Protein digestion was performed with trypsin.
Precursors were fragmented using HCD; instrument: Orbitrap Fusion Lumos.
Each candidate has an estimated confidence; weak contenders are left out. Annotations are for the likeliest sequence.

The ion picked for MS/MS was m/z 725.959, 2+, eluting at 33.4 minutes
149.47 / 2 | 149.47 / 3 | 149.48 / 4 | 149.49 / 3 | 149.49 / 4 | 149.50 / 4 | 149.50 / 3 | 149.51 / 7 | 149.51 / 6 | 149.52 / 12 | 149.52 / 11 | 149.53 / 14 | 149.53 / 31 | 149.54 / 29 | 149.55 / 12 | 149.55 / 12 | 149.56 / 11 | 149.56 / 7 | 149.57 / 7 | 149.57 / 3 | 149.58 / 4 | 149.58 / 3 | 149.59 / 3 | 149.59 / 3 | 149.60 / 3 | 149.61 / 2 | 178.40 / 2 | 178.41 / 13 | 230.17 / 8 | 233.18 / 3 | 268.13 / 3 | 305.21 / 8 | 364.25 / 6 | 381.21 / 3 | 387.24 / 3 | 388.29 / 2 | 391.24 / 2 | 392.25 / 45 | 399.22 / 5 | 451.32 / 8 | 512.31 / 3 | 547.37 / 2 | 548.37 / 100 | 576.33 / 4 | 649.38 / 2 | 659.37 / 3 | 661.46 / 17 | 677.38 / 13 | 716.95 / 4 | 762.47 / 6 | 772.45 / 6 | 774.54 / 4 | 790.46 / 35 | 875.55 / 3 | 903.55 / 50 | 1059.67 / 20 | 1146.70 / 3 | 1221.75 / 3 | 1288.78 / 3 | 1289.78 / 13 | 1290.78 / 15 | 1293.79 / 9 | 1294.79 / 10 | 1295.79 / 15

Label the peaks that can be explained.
{"451.32": "y1", "548.37": "y2", "661.46": "y3", "774.54": "y4", "1059.67": "y7", "392.25": "b1", "576.33": "b3", "677.38": "b4", "790.46": "b5", "903.55": "b6", "659.37": "b4-H2O", "772.45": "b5-H2O", "364.25": "a1", "649.38": "a4", "762.47": "a5", "875.55": "a6", "716.95": "parent-H2O++", "399.22": "internal-PSTL", "512.31": "internal-PSTLL", "305.21": "tag ion"}

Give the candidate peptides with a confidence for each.
[+304.2071]-SPSTLLPK[+304.2071] (prob. 99%)